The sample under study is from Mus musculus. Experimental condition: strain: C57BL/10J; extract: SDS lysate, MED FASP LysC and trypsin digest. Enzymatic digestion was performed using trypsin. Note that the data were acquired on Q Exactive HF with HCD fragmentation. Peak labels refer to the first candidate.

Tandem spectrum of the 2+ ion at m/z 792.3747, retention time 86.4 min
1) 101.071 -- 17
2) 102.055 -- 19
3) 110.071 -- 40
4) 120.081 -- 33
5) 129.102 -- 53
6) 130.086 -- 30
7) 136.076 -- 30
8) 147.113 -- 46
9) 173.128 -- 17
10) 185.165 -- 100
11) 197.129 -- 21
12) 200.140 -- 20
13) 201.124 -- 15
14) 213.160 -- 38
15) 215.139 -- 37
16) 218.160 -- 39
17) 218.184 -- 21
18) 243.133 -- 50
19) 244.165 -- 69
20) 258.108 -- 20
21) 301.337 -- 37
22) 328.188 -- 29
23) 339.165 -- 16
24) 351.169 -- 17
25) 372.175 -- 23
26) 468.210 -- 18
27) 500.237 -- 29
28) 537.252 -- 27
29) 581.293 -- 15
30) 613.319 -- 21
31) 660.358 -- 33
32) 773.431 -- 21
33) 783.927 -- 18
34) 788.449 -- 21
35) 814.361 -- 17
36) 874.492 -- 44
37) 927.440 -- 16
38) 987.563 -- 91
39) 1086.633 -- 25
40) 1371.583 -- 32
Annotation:
* 102.06 = imm. E
* 129.10 = y1-H2O
* 130.09 = y1-NH3
* 136.08 = imm. Y
* 147.11 = y1
* 185.17 = a2
* 213.16 = b2
* 328.19 = b3
* 351.17 = y3
* 372.18 = int. EEL
* 537.25 = y4
* 814.36 = y6
* 927.44 = y7
* 1371.58 = y11
Candidates, best first:
  LVDAEELNYWTCK (prob. 99%)
Modified residues: none
Formula: C71H106N16O23S
Error: +0.7 ppm
Cleavages seen: 7 of 12
Protein match: Long-chain-fatty-acid--CoA ligase 6 (Acsl6, Q91WC3)
Observed mass: 1582.735 Da